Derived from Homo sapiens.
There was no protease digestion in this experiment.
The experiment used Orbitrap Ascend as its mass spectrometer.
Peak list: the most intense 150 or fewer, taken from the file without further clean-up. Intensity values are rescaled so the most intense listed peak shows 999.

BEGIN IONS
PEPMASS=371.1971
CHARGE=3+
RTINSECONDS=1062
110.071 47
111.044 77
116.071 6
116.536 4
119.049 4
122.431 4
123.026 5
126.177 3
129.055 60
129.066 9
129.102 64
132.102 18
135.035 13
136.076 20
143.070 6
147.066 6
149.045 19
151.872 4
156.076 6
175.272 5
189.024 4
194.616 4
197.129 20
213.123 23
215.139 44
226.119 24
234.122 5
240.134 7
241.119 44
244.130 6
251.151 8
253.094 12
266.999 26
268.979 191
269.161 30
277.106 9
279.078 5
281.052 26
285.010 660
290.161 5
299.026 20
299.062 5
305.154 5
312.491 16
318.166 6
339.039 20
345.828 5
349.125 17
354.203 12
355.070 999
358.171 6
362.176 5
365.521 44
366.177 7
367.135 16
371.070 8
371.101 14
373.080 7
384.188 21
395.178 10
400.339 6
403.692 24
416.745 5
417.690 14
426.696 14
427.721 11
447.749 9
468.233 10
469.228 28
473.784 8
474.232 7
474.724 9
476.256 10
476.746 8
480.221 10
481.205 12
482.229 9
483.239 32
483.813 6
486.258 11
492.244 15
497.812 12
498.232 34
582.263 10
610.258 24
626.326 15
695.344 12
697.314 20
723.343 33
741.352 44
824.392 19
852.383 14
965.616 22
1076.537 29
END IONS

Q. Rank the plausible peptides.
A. KEIDKNDHL
How sure: 99%
Runners-up: nothing close

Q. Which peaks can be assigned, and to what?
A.
  110.071 imm(H)
  132.102 y1
  240.134 b2-H2O
  241.119 b2-NH3
  251.151 y2-H2O
  269.161 y2
  305.154 y5-NH3²⁺
  354.203 b3-NH3
  362.176 y6-H2O²⁺
  365.521 prec-NH3³⁺
  366.177 y3-H2O
  384.188 y3
  427.721 y7²⁺
  469.228 b4-NH3
  480.221 y4-H2O
  481.205 y4-NH3
  482.229 b8-NH3²⁺
  483.239 y8-H2O²⁺
  486.258 b4
  492.244 y8²⁺
  498.232 y4
  626.326 y5
  723.343 y6-H2O
  741.352 y6

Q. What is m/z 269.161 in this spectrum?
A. The ion y2 accounts for m/z 269.161: the last 2 residues (HL), charge 1+.

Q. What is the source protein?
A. Melanoma-associated antigen D2 (MAGED2, Q9UNF1), residues 337 to 345.